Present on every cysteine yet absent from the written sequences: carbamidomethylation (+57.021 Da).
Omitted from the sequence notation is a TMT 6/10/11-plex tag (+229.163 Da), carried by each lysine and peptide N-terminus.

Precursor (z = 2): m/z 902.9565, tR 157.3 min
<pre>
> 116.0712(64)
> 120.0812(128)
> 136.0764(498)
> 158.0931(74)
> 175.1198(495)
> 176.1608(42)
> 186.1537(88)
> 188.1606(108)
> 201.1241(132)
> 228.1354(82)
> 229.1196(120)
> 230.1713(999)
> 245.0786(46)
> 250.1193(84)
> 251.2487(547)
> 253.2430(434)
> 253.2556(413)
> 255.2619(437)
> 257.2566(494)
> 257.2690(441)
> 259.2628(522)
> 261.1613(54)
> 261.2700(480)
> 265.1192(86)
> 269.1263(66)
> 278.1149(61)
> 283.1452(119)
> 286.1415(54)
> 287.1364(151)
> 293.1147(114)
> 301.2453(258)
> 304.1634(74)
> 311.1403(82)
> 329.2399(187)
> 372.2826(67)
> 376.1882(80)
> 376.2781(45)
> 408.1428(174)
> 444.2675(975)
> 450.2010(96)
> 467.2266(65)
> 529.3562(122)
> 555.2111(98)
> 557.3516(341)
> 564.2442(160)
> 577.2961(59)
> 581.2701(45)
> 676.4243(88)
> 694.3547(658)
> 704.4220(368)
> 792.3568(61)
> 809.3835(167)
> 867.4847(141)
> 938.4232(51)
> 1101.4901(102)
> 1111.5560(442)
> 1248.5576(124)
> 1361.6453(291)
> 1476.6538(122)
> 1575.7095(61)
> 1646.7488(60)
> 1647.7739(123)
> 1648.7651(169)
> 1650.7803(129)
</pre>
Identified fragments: y1+ at 175.12; y2+ at 304.16; y3+ at 467.23; y4+ at 581.27; y5+ at 694.35; y6+ at 809.38; y7+ at 938.42; y8+ at 1101.49; y9+ at 1248.56; y10+ at 1361.65; b1+ at 329.24; b2+ at 444.27; b3+ at 557.35; b4+ at 704.42; b5+ at 867.48; b7+ at 1111.56; y1-NH3+ at 158.09; y2-NH3+ at 287.14; y3-NH3+ at 450.20; y4-NH3+ at 564.24; y6-NH3+ at 792.36; a1+ at 301.25; a3+ at 529.36; a4+ at 676.42; internal-DI-CO at 201.12; internal-LN at 228.14; internal-DI at 229.12; internal-ED at 245.08; internal-NY-CO at 250.12; internal-IF at 261.16; internal-YE-CO at 265.12; internal-NY at 278.11; internal-FY-CO at 283.15; internal-YE at 293.11; internal-FY at 311.14; internal-DIF at 376.19; internal-YED at 408.14; internal-FYED at 555.21; imm. F at 120.08; imm. Y at 136.08; intact tag at 230.17
Likeliest peptide: VDIFYEDLNYER
Chance of being right: 90%
PTMs: only the fixed ones
Monoisotopic mass: 1803.8882 Da
Intensity explained: 63%
Backbone bonds with an ion: 11 of 11
Taxon: Mytilus galloprovincialis
Observed mass: 1803.898 Da

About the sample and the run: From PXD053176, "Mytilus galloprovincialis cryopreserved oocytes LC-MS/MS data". Organism of origin: Mytilus galloprovincialis. Conditions of this sample: material: oocytes; multiplexed conditions: seawater control, DMSO 1.5 M, ethylene glycol 1.5 M, each cryoprotectant with flash freezing or monitored slow freezing; fraction: 3. The proteins had been digested by trypsin. MS instrument: LTQ Orbitrap Elite.